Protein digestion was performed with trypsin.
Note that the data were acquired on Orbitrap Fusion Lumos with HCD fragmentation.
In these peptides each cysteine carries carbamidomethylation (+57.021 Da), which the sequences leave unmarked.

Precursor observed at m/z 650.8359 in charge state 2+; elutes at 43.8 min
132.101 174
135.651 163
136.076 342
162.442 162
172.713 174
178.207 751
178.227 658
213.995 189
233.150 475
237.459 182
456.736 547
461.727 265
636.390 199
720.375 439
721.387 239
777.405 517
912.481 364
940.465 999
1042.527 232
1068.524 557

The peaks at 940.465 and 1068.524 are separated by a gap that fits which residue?
They sit 128.059 apart, and that matches glutamine (Q) (residue mass 128.059).

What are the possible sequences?
  RK[GG]SYAGYQTL, probability 99%

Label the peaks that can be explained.
mz,ion
132.10,y1+
233.15,y2+
720.38,b5+
777.41,b6+
940.47,b7+
1068.52,b8+
461.73,b7-H2O++
136.08,imm. Y